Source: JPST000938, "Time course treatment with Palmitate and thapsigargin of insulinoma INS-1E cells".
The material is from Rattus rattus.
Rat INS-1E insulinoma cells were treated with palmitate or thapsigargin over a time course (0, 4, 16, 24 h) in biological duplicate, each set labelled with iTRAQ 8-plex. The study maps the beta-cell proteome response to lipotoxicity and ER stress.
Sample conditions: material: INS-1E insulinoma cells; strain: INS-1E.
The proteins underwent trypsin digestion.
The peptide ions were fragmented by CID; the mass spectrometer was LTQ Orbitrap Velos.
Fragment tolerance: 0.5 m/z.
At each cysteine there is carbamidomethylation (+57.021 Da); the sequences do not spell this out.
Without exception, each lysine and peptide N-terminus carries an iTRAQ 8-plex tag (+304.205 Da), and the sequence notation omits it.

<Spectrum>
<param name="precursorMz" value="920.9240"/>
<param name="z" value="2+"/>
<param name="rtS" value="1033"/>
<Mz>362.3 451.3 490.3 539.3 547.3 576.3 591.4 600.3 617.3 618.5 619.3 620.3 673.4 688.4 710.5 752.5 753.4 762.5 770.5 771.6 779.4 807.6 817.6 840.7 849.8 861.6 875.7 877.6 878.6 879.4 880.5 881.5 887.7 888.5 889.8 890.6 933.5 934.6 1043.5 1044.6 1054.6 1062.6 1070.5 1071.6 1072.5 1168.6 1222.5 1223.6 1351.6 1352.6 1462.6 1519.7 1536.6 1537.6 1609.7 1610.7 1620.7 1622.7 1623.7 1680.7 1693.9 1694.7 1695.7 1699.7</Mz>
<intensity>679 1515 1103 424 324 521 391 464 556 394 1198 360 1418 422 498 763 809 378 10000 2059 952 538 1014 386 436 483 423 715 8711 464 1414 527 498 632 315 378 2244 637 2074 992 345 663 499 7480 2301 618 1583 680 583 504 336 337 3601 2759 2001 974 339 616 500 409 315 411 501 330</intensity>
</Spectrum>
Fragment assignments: 576.3 is y5, 673.4 is y6 +P, 770.5 is y7 +P, 933.5 is y8 +Y, 1062.6 is y9 +E, 1222.5 is y10 +C, 1351.6 is y11 +E, 362.3 is b1 +G, 490.3 is b2 +Q, 619.3 is b3 +E, 779.4 is b4 +C, 1071.6 is b6 +EY, 1168.6 is b7 +P, 1609.7 is b11, 752.5 is y7-H2O, 753.4 is y7-NH3, 1462.6 is y12-NH3, 762.5 is b4-NH3, 1054.6 is b6-NH3, 591.4 is a3, 880.5 is a5, 1043.5 is a6, 620.3 is b3 13C, 771.6 is y7 13C, 934.6 is y8 13C, 1072.5 is b6 13C, 1223.6 is y10 13C, 1352.6 is y11 13C, 1610.7 is b11 13C
Peptide: GQECEYPPTQDGR - firm
Modifications: only the fixed ones; Chemical formula: C69[13C]7H117N22[15N]O28S; Monoisotopic mass: 1839.8364 Da; Intensity explained: 59%; Order not fixed by the main ion series: T9-D11, G12-R13